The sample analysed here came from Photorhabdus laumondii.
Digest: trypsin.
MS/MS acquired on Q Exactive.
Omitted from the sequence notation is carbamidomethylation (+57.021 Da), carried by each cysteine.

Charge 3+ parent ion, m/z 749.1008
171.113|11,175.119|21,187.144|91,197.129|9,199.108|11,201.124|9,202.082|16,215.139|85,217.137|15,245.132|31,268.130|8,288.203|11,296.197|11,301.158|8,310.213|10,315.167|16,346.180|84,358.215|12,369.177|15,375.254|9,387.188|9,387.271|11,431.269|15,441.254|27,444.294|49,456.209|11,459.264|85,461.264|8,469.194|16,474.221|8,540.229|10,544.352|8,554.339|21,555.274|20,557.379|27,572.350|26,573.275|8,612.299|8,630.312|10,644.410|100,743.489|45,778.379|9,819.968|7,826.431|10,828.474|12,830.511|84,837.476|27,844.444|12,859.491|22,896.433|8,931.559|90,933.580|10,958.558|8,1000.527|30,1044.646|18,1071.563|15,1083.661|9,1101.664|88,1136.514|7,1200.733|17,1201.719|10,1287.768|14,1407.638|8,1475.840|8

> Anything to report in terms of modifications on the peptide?
No modification to report.

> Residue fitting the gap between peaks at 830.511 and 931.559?
The gap amounts to 101.048; the matching residue is threonine (T) at residue mass 101.048.

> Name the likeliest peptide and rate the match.
1) TIMLIPTSTSVGLTSVSLGVIR | very strong

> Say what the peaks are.
171.113 → internal GL
175.119 → y1
187.144 → a2
197.129 → b2-H2O
199.108 → internal PT
201.124 → internal SL
215.139 → b2
217.137 → internal IM-CO
245.132 → internal IM
288.203 → y2
346.180 → b3
358.215 → internal IML
387.188 → internal PTST
387.271 → y3
431.269 → a4
441.254 → b4-H2O
444.294 → y4
459.264 → b4
474.221 → internal PTSTS
544.352 → a5
554.339 → b5-H2O
557.379 → y5
572.350 → b5
644.410 → y6
828.474 → y17-H2O²⁺
830.511 → y8
837.476 → y17²⁺
931.559 → y9
1044.646 → y10
1083.661 → y11-H2O
1101.664 → y11
1200.733 → y12
1201.719 → y12 iso1
1287.768 → y13
1475.840 → y15

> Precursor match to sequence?
That is an error of +1.9 ppm, since the calculated m/z is 749.0994.

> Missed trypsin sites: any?
It has none.

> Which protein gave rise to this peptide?
Phosphate acetyltransferase (GPY51_20055, A0A6L9JSC2), residues 4 to 25.